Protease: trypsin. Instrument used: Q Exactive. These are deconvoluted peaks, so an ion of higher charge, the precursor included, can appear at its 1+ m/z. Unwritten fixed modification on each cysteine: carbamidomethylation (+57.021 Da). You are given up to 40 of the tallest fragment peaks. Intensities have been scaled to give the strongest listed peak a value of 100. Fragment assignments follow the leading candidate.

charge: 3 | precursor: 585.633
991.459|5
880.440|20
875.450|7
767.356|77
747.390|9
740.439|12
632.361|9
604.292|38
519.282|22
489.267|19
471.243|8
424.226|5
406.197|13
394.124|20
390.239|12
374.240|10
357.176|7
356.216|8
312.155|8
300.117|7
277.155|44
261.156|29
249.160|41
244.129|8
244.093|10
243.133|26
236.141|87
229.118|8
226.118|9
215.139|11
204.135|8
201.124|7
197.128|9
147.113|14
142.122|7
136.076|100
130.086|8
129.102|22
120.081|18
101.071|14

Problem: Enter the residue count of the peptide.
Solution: 14 residues long.

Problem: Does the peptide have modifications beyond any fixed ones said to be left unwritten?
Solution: The answer is no.

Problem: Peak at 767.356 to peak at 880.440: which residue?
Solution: A difference of 113.084 is observed; it matches leucine or isoleucine (L/I), residue mass 113.084.

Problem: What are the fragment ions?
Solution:
136.08	imm. Y
767.36	y6
277.16	b2
249.16	a2
604.29	y5
261.16	y2
243.13	internal LE
129.10	y1-H2O
519.28	b4
880.44	y7
394.12	internal YDD
489.27	y4
147.11	y1
101.07	imm. Q
406.20	internal YLE
390.24	b3
215.14	internal LE-CO
244.09	internal DQ
374.24	y3
747.39	b6
632.36	b5
229.12	internal LD
471.24	internal LELD
356.22	internal LEL
130.09	y1-NH3
244.13	y2-NH3
201.12	internal LD-CO
875.45	b7
357.18	internal LDQ

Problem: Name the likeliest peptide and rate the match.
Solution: IYLELDQLYDDLNK (very high)

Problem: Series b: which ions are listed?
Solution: b2, b3, b4, b5, b6 and b7.

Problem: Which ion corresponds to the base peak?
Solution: Identity of m/z 136.076: imm. Y - the immonium ion of tyrosine.

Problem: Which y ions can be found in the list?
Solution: y1, y2, y3, y4, y5, y6 and y7.

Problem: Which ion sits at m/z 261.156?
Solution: The annotation at m/z 261.156 is y2, which stands for the last 2 residues (NK), charge 1+.